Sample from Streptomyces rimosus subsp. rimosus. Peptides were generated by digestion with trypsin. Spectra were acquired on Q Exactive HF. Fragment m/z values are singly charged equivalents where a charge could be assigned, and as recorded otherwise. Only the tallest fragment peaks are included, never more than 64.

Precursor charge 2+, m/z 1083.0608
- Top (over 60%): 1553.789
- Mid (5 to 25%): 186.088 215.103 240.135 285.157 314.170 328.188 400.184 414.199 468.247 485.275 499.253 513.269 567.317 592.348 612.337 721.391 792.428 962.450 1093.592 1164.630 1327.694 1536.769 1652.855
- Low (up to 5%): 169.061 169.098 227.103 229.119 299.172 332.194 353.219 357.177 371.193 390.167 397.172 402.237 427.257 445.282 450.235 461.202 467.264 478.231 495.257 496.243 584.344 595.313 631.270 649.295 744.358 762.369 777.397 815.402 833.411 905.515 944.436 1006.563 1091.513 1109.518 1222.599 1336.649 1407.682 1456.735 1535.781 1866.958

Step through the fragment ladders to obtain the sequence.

The precursor's neutral mass is 2164.107 Da, given m/z 1083.0608 and charge 2+.

The y ions, taken from the C-terminus, build up from water plus a proton (19.018):
y? 332.194: +313.176 = residues not identified by this step
y? 445.282: +113.088 = L/I
y? 592.348: +147.066 = F
y? 721.391: +129.043 = E
y? 792.428: +71.037 = A
y? 905.515: +113.087 = L/I
y? 1006.563: +101.048 = T
y? 1093.592: +87.029 = S
y? 1164.630: +71.038 = A
y? 1327.694: +163.064 = Y
y? 1456.735: +129.041 = E
y? 1553.789: +97.054 = P
y? 1652.855: +99.066 = V
y? 1866.958: +214.103 = maybe D + V; order not shown
What is left from the last y ion to MH+: 298.16 = residues not identified by this step

b series from the N-terminal end, starting value H+ (1.007):
b2 186.088: +185.081 = maybe A + N, or G + Q; order not shown
b3 299.172: +113.084 = L/I
b4 414.199: +115.027 = D
b5 513.269: +99.070 = V
b6 612.337: +99.068 = V

Partial sequence: [185.081 Da]LDVVPEYASTLAEFL[313.176 Da]. L is written for L/I.

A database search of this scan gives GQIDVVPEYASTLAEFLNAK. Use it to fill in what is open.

GQ weighs 185.080, for the gap of 185.081.
NAK weighs 313.175, for the gap of 313.176.
The whole peptide comes to 2164.105 Da, against 2164.107 measured.

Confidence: 99%
Peaks accounted for:
  169.061 b2-NH3
  186.088 b2
  215.103 int. DV
  227.103 int. PE
  229.119 int. ID
  299.172 b3
  314.170 int. DVV
  328.188 int. IDV
  332.194 y3
  357.177 int. QID
  390.167 int. PEY
  397.172 b4-NH3
  414.199 b4
  427.257 int. IDVV
  445.282 y4
  461.202 int. PEYA
  485.275 a5
  495.257 b5-H2O
  496.243 b5-NH3
  513.269 b5
  584.344 a6
  592.348 y5
  595.313 b6-NH3
  612.337 b6
  721.391 y6
  777.397 y14++
  792.428 y7
  905.515 y8
  1006.563 y9
  1093.592 y10
  1164.630 y11
  1327.694 y12
  1456.735 y13
  1535.781 y14-H2O
  1536.769 y14-NH3
  1553.789 y14
  1652.855 y15
  1866.958 y17